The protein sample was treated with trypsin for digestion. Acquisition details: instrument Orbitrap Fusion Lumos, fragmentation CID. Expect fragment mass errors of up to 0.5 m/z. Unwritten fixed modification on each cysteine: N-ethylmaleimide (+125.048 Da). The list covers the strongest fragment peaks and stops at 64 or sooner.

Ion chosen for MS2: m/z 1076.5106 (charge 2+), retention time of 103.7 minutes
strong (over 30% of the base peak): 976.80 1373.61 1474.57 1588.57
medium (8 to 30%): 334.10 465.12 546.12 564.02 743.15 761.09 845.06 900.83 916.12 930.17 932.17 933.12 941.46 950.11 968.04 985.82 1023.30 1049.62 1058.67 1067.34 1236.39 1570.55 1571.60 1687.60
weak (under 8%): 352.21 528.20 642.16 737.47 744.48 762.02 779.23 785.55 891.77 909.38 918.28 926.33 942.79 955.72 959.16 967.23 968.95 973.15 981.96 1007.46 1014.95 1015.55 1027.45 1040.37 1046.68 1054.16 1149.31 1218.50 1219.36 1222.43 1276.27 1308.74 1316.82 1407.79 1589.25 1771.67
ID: STYLVNTPNFVACHVQAY 99%
PTMs: only the fixed ones; Theoretical neutral mass: 2151.0095 Da; Error: -1.3 ppm; Explained intensity: 67%; Bond coverage: 10 of 17; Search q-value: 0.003; Neutral mass: 2151.007 Da; Specificity: one end was not made by the enzyme; Order not fixed by the main ion series: S1-Y3, N9-V11, C13-V15, Q16-A17
Peak assignments: b3-18 at 334.10; b3 at 352.21; b4 at 465.12; b5-18 at 546.12; b5 at 564.02; b7-18 at 761.09; b7-18 iso1 at 762.02; b7 at 779.23; y6 at 845.06; y15-18(2+) at 891.77; y15(2+) at 900.83; y7 at 916.12; b16-18(2+) at 941.46; b17-18(2+) at 976.80; b17(2+) at 985.82; parent-18(2+) at 1067.34; b11-18 at 1218.50; b11-17 at 1219.36; b11 at 1236.39; y10 at 1276.27; y11 at 1373.61; y12 at 1474.57; y13-18 at 1570.55; y13-18 iso1 at 1571.60; y13 at 1588.57; y14 at 1687.60; b15 at 1771.67